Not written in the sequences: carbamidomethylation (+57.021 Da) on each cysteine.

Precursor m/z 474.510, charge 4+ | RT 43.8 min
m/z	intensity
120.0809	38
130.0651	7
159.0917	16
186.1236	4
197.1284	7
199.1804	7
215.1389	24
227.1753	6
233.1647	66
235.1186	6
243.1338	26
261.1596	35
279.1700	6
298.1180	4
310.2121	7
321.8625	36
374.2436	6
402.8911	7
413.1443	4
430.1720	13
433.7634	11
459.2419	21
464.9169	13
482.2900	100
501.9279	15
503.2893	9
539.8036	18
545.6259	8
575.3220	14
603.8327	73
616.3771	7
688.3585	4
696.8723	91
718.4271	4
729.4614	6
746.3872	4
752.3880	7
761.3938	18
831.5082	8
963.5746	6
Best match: FLLEWGADPHILAKER (confidence 99%)
Modified residues: none; Chemical formula: C89H135N23O23; Calculated mass: 1894.0101 Da; Matched intensity: 89%; Observed mass: 1894.011 Da; Order taken from the database: F1-L2, A13-R16
Matched peaks:
F immonium	120.0809
W immonium	159.0917
internal LL-28	199.1804
internal LE-28	215.1389
internal LL	227.1753
a2	233.1647
internal PH	235.1186
internal LE	243.1338
b2	261.1596
y8(3+)	321.8625
b3	374.2436
y11(3+)	402.8911
internal WGAD	430.1720
y7(2+)	433.7634
y12(3+)	464.9169
y8(2+)	482.2900
b4	503.2893
y9(2+)	539.8036
y14(3+)	545.6259
y10(2+)	575.3220
y11(2+)	603.8327
y5	616.3771
y12-17(2+)	688.3585
b12(2+)	696.8723
y6	729.4614
b6	746.3872
y13-18(2+)	752.3880
y13(2+)	761.3938
y8	963.5746

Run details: Sample details: run type: standard. The method of fragmentation was HCD. The peptides are synthetic standards.